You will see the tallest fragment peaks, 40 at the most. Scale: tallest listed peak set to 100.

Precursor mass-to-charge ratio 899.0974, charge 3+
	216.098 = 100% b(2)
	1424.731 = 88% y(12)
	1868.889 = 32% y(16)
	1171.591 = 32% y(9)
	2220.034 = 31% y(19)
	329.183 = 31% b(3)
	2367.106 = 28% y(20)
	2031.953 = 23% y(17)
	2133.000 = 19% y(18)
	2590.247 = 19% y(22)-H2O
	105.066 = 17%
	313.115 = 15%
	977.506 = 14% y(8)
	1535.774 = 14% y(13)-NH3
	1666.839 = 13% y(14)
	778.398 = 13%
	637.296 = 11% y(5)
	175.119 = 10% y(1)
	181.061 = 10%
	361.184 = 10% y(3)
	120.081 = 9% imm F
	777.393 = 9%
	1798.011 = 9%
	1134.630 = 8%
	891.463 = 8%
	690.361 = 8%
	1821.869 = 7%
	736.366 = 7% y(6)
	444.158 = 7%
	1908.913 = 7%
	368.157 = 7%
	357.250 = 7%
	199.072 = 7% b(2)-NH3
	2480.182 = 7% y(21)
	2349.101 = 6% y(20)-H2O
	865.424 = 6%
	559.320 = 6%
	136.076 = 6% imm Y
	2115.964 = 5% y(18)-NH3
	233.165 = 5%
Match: SQIFSTYSDNQPGVH[+57.0215]IQVFEGER - fairly high, 90%
Modified residues: carbamidomethylation on H15 | Formula: C118H175N33O40 | Bond coverage: 14 of 22 | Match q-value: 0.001 | Residues the ladder does not order: S1-Q2, S8-D9, N10-Q11, P12-V14, I16-Q17, F19-E20, G21-E22

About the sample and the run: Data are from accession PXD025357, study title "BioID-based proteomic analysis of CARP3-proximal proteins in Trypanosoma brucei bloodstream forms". The specimen is from Trypanosoma brucei. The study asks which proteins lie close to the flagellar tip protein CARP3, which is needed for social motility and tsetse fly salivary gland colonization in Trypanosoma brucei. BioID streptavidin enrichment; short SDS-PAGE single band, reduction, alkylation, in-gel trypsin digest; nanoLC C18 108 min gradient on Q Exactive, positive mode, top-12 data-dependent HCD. Recorded for this sample: material: cells; time: bloodstream form. Proteins were digested with trypsin. Acquisition instrument: Q Exactive. The software merged each recognised isotope cluster into one peak at charge 1.